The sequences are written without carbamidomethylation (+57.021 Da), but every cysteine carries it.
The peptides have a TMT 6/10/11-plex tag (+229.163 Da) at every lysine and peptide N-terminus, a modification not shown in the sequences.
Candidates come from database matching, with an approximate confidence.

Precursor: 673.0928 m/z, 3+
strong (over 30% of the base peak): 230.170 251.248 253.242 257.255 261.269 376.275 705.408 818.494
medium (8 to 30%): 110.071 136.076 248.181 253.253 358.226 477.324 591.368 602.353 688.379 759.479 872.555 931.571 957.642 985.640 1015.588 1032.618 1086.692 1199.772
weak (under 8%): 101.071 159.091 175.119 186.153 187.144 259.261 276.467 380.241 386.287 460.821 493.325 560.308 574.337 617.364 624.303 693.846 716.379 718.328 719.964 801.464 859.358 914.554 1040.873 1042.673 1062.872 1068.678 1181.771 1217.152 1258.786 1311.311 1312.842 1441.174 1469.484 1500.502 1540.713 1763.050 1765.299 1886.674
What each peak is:
376.275: y1+
477.324: y2+
591.368: y3+
705.408: y4+
818.494: y5+
931.571: y6+
1032.618: y7+
1258.786: y9+
759.479: b3+
380.241: b3++
872.555: b4+
985.640: b5+
493.325: b5++
1086.692: b6+
1199.772: b7+
1312.842: b8+
574.337: y3-NH3+
688.379: y4-NH3+
801.464: y5-NH3+
914.554: y6-NH3+
1015.588: y7-NH3+
1068.678: b6-H2O+
1181.771: b7-H2O+
957.642: a5+
230.170: whole tag
Top candidate: KGDLITIINNTK
Confidence: firm
Other contenders: nothing close
Calculated monoisotopic mass: 2016.2552 Da
Bond coverage: 9 of 11
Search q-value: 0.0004
Neutral mass: 2016.257 Da

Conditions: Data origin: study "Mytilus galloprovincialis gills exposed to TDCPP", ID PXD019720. The sample comes from Mytilus galloprovincialis. Experimental condition: run type: fraction series; material: gills; mixed conditions: control, solvent control (acetone) and TDCPP 10 µg/L at 7 and 28 days; extract: high pH reversed-phase peptide fraction; fraction: fraction 8. The enzyme used for digestion was trypsin. The mass spectrometer was LTQ Orbitrap Elite.